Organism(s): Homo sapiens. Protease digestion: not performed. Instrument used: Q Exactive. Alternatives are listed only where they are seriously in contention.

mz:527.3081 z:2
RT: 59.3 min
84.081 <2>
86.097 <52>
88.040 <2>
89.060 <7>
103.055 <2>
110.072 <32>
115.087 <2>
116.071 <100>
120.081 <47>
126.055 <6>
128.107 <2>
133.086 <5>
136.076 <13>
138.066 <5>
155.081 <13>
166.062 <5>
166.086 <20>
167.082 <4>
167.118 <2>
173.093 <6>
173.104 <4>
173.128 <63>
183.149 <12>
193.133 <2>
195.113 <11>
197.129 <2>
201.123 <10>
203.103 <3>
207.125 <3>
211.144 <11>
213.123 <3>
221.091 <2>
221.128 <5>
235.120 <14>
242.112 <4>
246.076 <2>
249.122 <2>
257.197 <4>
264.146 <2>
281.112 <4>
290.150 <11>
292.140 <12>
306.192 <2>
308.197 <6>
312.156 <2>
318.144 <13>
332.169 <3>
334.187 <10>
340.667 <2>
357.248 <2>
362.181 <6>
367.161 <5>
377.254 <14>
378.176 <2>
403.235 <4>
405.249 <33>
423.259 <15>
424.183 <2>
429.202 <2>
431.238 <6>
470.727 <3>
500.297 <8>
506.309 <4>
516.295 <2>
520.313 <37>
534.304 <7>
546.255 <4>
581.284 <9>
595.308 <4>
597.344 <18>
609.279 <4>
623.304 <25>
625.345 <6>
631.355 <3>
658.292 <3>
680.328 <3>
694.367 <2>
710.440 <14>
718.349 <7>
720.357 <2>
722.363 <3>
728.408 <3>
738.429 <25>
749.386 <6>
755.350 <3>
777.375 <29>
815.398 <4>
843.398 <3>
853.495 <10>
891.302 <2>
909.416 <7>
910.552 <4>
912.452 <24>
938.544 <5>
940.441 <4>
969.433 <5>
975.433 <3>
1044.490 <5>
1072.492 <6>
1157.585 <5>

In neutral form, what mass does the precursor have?
Taking the proton mass 1.00728 off the m/z and then multiplying by 2 gives 1052.602 Da.

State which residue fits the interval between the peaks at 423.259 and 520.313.
Taking the difference yields 97.054, in agreement with proline (P), residue mass 97.053.

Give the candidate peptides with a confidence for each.
SLPVHPPPLP
Posterior probability: 0.98

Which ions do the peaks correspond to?
86.097 (immonium L/I); 110.072 (immonium H); 116.071 (y1); 173.128 (a2); 201.123 (b2); 211.144 (y2-18); 308.197 (y3-18); 332.169 (int HPP); 334.187 (int PVH); 405.249 (y4-18); 423.259 (y4); 431.238 (int PVHP); 506.309 (a5); 516.295 (b5-18); 520.313 (y5); 534.304 (b5); 625.345 (int PVHPPP); 631.355 (b6); 728.408 (b7); 853.495 (y8); 910.552 (a9); 938.544 (b9)

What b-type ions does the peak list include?
b2, b5, b6, b7 and b9.

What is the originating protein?
Ameloblastin (AMBN, Q9NP70), residues 102 to 111.

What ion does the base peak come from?
The ion observed at m/z 116.071 is y1. It represents the last residue (P), charge 1+.

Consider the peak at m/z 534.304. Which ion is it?
Ion: b5. m/z: 534.304. Corresponds to the first 5 residues (SLPVH), charge 1+.